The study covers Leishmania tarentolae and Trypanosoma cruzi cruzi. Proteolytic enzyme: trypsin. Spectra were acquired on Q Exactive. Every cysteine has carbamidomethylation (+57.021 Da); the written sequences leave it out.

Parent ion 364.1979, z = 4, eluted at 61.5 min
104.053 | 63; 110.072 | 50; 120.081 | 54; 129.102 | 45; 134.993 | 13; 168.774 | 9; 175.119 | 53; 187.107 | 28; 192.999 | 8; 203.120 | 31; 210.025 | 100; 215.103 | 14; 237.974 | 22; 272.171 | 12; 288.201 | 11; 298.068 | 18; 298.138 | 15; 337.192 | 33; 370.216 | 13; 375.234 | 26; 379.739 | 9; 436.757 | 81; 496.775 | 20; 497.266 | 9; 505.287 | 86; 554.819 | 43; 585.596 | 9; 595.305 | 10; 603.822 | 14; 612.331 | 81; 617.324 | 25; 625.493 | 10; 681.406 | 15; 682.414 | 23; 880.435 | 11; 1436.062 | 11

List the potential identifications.
MVDVHNRNISLR, near certain, 99%

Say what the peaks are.
immonium M at 104.05, immonium H at 110.07, y1 at 175.12, internal VD-28 at 187.11, a2 at 203.12, internal VD at 215.10, y2 at 288.20, y8^3 at 337.19, y9^3 at 370.22, y3 at 375.23, y6^2 at 379.74, y7^2 at 436.76, y8-17^2 at 496.78, y8^2 at 505.29, y9^2 at 554.82, y10-17^2 at 603.82, y10^2 at 612.33

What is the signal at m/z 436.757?
The peak at m/z 436.757 comes from y7^2, that is, the last 7 residues (NRNISLR), charge 2+.

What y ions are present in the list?
y1, y2, y3, y6, y7, y8, y9 and y10.